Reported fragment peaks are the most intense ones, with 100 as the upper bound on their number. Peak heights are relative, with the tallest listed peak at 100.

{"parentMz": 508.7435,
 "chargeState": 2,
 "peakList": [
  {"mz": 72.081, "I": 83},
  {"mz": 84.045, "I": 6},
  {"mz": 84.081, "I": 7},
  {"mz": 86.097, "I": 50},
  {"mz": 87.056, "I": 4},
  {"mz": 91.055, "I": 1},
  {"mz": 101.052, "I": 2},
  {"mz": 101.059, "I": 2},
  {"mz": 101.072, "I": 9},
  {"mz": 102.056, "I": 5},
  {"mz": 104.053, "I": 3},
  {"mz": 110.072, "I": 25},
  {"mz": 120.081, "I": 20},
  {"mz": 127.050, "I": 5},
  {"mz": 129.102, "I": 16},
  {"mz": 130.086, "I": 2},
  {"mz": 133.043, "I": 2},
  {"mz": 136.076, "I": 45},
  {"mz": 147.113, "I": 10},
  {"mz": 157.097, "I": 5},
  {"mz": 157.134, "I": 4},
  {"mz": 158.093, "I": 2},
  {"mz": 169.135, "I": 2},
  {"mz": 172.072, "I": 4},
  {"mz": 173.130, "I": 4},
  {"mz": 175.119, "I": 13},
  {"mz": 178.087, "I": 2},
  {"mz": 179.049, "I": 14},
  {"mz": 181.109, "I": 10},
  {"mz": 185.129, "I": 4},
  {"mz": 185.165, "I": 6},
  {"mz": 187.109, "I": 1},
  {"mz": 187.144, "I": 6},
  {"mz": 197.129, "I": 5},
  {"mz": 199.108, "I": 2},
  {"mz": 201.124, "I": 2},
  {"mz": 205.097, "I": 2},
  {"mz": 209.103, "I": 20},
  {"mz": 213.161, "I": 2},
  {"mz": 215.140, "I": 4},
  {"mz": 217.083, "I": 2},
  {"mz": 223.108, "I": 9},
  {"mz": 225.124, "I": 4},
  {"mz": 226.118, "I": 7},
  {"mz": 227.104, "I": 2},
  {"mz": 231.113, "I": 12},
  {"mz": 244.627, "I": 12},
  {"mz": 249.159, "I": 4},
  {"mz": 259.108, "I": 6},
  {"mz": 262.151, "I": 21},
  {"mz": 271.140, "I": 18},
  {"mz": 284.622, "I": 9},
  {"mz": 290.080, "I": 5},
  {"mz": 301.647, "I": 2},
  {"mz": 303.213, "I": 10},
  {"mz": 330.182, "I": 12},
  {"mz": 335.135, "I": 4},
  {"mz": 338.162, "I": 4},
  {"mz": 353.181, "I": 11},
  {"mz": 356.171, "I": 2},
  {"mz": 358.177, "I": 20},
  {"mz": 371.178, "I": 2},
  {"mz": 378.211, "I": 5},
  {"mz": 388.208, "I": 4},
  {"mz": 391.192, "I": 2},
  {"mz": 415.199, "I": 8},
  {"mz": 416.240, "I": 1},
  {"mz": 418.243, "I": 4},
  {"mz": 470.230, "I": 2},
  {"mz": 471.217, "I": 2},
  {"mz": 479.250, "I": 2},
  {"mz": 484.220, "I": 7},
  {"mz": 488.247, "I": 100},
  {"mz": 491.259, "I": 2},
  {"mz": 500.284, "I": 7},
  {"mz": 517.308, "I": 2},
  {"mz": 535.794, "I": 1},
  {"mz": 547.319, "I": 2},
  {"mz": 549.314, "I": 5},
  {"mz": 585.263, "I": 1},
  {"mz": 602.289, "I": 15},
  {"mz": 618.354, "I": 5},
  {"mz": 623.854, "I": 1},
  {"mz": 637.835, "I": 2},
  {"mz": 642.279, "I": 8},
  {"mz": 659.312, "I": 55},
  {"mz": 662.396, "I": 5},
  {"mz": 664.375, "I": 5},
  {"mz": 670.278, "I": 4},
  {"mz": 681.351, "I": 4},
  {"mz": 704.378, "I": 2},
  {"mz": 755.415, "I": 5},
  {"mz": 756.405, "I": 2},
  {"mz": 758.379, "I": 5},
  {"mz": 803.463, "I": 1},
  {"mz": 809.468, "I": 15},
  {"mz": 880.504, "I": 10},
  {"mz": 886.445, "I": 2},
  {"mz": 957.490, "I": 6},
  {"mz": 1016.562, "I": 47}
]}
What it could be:
  [Gln->pyro-Glu]-QFVGNPESR - almost certain, 99%
Mods: cyclisation to pyroglutamate on the N-terminus
Calculated mass: 1015.4723 Da
Share of listed intensity explained: 50%
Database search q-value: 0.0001
Observed mass: 1015.472 Da
Order not fixed by the main ion series: Q1-F2
Peak assignments: 72.081 imm V, 84.045 a(1), 87.056 imm N, 101.072 imm Q, 102.056 imm E, 120.081 imm F, 129.102 internal VG-CO, 157.097 internal VG, 158.093 y(1)-NH3, 172.072 internal GN, 175.119 y(1), 199.108 internal PE-CO, 217.083 internal ES, 227.104 internal PE, 231.113 a(2), 244.627 y(4)++, 259.108 b(2), 262.151 y(2), 271.140 internal VGN, 301.647 y(5)++, 330.182 a(3), 358.177 b(3), 371.178 y(7)-NH3++, 391.192 y(3), 415.199 b(4), 471.217 y(4)-NH3, 488.247 y(4), 585.263 y(5)-NH3, 602.289 y(5), 642.279 y(6)-NH3, 659.312 y(6), 758.379 y(7)

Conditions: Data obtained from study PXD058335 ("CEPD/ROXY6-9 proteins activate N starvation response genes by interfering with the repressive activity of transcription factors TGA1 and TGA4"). In terms of species, the sample is from Arabidopsis thaliana. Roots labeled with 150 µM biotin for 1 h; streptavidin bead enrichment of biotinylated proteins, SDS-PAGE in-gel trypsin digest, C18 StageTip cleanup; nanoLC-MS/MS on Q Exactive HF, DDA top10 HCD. Sample conditions: strain: Col-0; material: root; treatment: biotin 150 µM, 1 h; extract: streptavidin pull-down of biotinylated proteins. Peptides were generated by digestion with trypsin. Instrument: Q Exactive HF. Fragment m/z values are singly charged equivalents where a charge could be assigned, and as recorded otherwise.